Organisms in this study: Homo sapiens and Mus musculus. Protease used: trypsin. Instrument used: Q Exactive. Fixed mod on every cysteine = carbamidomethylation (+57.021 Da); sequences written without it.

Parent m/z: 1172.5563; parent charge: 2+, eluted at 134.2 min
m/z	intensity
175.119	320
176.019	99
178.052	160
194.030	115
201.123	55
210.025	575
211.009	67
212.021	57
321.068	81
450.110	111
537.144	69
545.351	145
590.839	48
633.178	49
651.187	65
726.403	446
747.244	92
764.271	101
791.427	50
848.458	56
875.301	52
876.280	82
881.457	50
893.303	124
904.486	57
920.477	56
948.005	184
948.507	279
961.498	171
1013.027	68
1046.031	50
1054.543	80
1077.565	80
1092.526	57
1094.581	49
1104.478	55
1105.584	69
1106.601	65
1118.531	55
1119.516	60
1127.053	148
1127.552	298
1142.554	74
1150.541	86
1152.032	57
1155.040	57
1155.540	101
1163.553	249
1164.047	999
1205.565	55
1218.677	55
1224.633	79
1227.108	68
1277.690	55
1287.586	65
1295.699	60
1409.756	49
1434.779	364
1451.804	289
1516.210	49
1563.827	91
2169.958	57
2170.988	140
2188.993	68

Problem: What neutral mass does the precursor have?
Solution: Computed: 2343.098 Da. Method: (m/z − 1.00728) × 2.

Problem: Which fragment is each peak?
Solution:
175.12: y1 +R
545.35: y4 +TLR
1094.58: y9
1451.80: y12 +PLF
726.40: y12^2
904.49: y15^2 +NLE
948.01: y16^2 +S
1092.53: y18^2 +CE
321.07: b2 +CC
450.11: b3 +E
537.14: b4 +S
651.19: b5 +N
764.27: b6 +L
893.30: b7 +E
2169.96: b18
1077.57: y9-NH3
1224.63: y10-NH3
1434.78: y12-NH3
1563.83: y13-NH3
633.18: b5-H2O
747.24: b6-NH3
875.30: b7-H2O
876.28: b7-NH3
1163.55: parent-H2O^2
1164.05: parent-NH3^2
948.51: y16^2 iso1

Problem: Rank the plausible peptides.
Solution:
- CCESNLEPLFSGYIETLRR (0.99)

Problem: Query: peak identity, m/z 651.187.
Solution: It is b5 at m/z 651.187: the first 5 residues (CCESN), charge 1+.

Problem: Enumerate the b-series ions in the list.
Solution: b2, b3, b4, b5, b6, b7 and b18.

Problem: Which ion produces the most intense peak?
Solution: Ion parent-NH3^2 is the peak at m/z 1164.047: the whole peptide after loss of ammonia.

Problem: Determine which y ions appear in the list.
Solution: y1, y4, y9, y12, y15, y16 and y18.